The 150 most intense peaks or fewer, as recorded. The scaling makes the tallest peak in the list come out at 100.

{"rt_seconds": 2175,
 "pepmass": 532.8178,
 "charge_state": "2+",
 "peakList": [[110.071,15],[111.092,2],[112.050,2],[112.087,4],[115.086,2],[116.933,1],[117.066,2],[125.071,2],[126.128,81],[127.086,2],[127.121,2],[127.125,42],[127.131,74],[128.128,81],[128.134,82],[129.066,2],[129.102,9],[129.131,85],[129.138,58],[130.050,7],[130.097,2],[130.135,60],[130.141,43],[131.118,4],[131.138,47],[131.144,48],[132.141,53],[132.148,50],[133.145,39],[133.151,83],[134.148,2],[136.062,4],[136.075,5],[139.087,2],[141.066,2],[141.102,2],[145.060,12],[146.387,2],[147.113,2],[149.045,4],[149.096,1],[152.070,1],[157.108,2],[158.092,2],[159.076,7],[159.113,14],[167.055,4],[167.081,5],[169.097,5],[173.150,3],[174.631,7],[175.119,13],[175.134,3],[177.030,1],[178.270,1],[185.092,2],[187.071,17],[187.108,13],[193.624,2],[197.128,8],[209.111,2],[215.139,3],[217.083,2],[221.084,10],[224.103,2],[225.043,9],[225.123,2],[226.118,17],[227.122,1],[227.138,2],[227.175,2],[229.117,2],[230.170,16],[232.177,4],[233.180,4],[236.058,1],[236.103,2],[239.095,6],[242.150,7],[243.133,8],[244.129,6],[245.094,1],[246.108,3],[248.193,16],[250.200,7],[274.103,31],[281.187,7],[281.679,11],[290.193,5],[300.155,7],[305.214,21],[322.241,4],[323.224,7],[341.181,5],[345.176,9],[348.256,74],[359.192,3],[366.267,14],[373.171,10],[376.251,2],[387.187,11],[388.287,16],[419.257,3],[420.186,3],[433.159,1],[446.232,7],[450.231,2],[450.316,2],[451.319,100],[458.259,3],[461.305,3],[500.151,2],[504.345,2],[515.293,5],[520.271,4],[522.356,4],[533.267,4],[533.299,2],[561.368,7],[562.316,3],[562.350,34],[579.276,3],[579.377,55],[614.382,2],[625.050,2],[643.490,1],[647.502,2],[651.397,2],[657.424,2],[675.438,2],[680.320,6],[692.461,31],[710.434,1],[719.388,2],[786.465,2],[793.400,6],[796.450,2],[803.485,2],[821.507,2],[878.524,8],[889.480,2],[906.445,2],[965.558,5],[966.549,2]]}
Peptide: VSGELQK(+304.21)
Match confidence: 99%
PTMs: a TMTpro tag on K7
Molecular formula: C40[13C]7H82N10[15N]2O15
Calculated monoisotopic mass: 1063.6198 Da
Share of listed intensity explained: 72%
Bonds covered: 6 of 6
Protein match: 14 kDa phosphohistidine phosphatase (Phpt1, A6JT83)
Species: Rattus norvegicus
Observed mass: 1063.621 Da
Labelled peaks: y1 451.319; reporter ion 129.131; reporter ion 133.151; reporter ion 128.134; reporter ion 126.128; reporter ion 128.128; reporter ion 127.131; reporter ion 130.135; reporter ion 129.138; y2 579.377; reporter ion 132.141; reporter ion 132.148; reporter ion 131.144; reporter ion 131.138; reporter ion 130.141; reporter ion 127.125; reporter ion 133.145; y2-NH3 562.350; internal SGE 274.103; y3 692.461; tag ion 305.214; b3-H2O 226.118; a2 159.113; b2 187.108; internal SGEL 387.187; b4 373.171; a4 345.176; y5 878.524; y2-H2O 561.368; internal GEL 300.155; b3 244.129; b2-H2O 169.097; y6 965.558; y4 821.507; reporter ion 127.121; y3-NH3 675.438; reporter ion 134.148; b3-H2O M+1 227.122

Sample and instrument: The sample comes from Rattus norvegicus. Sample conditions: material: hippocampus; time: aged (70 weeks old at start); extract: phosphopeptide enrichment; tmt mix: ethanol gavage and water gavage rats; fraction: 5. Proteolysis: trypsin. For these measurements the instrument was Q Exactive HF.